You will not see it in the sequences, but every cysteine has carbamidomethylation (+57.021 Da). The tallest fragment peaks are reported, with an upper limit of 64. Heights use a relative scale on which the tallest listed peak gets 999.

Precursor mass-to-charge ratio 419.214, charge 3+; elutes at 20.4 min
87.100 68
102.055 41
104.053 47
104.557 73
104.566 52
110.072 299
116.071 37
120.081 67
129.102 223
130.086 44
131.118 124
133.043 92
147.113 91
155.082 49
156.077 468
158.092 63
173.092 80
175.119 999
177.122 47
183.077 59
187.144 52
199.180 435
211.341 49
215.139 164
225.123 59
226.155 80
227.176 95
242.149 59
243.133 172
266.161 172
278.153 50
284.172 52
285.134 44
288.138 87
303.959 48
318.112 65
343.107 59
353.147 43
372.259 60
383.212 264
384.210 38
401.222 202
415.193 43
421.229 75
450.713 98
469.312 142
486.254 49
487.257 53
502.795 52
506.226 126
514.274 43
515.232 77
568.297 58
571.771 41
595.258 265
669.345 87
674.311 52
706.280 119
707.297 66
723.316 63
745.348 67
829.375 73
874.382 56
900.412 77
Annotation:
y(1) +H: 156.077
y(2) +K: 284.172
y(3) +H: 421.229
y(4) +F: 568.297
y(5) +T: 669.345
y(6) +C: 829.375
y(6)++: 415.193
y(7) +A: 900.412
y(7)++: 450.713
y(8)++ +E: 515.232
y(9)++ +L: 571.771
b(2) +LL: 227.176
y(2)-H2O: 266.161
y(8)-H2O++: 506.226
a(2): 199.180
int TFHK: 514.274
E immonium: 102.055
H immonium: 110.072
F immonium: 120.081
C(cam) immonium: 133.043
Top candidate: LLEACTFHKH
ID confidence: secure
Modified residues: only the fixed ones
Monoisotopic mass: 1254.6179 Da
Bonds covered: 9 of 9
Protein match: Serotransferrin (Tf, Q921I1)
Organism: Mus musculus
Measured neutral mass: 1254.620 Da

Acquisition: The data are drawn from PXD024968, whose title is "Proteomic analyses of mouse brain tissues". Organism: Mus musculus. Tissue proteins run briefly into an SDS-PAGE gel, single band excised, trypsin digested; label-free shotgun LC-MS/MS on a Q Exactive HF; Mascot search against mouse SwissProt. Digestion enzyme: trypsin. Data were collected with HCD fragmentation on Q Exactive HF.